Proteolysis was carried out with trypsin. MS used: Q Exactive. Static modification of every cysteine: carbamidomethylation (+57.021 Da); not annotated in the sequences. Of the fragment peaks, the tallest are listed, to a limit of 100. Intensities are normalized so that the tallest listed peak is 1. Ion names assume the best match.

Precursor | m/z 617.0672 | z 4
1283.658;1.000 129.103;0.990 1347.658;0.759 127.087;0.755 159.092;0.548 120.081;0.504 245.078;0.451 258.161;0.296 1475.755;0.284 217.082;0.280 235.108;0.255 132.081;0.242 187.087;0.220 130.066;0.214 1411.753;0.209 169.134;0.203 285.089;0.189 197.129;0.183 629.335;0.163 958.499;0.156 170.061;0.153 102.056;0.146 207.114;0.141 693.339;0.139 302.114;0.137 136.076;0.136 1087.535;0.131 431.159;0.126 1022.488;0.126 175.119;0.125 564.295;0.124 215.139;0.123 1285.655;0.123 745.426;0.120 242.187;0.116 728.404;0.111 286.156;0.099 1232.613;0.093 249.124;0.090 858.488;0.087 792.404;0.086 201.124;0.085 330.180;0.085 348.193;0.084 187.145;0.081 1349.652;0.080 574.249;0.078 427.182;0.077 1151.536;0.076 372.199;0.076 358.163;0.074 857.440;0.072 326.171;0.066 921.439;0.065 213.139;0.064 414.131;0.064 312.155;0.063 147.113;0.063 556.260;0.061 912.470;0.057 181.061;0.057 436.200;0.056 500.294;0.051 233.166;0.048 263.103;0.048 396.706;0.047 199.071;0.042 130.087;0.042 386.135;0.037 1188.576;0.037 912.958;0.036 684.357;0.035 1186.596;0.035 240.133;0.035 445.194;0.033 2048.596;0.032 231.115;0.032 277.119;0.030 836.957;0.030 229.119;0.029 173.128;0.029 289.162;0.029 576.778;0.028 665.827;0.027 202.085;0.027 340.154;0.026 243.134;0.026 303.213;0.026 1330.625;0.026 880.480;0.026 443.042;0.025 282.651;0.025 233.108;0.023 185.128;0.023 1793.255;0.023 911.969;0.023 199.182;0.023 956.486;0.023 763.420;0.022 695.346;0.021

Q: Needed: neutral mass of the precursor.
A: By the relation M = (m/z − 1.00728) × 4, M is 2464.240 Da.

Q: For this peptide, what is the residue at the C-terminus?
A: The residue is arginine (R).

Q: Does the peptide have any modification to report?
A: Modified: yes (oxidation on M18).

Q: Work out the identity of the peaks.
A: 102.056 (imm E), 120.081 (imm F), 159.092 (imm W), 175.119 (y1), 258.161 (a2), 282.651 (y4^2), 286.156 (b2), 289.162 (y2), 326.171 (internal-PVE), 330.180 (internal-ISF-H2O), 348.193 (internal-ISF), 358.163 (internal-DEI), 372.199 (y3-CH4SO), 396.706 (y6^2), 431.159 (internal-WDE), 436.200 (y3), 445.194 (internal-DEIS), 500.294 (y4-CH4SO), 556.260 (internal-PVETE), 564.295 (y4), 629.335 (y5-CH4SO), 665.827 (y11-NH3^2), 693.339 (y5), 728.404 (y6-CH4SO), 792.404 (y6), 911.969 (y15^2), 921.439 (y7), 958.499 (y8-CH4SO), 1022.488 (y8), 1087.535 (y9-CH4SO), 1151.536 (y9), 1283.658 (y11-CH4SO), 1330.625 (y11-NH3), 1347.658 (y11), 1411.753 (y12-CH4SO), 1475.755 (y12)

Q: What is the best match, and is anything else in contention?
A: VWDEISFIKPVETEVEKM[Oxidation]NR (99%)

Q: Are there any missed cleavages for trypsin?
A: Missed cleavage count: 1; located after K17.

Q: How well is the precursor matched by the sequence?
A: Calc. m/z 617.0650, error +3.6 ppm.

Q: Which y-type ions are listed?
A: y1, y2, y3, y4, y5, y6, y7, y8, y9, y11, y12 and y15.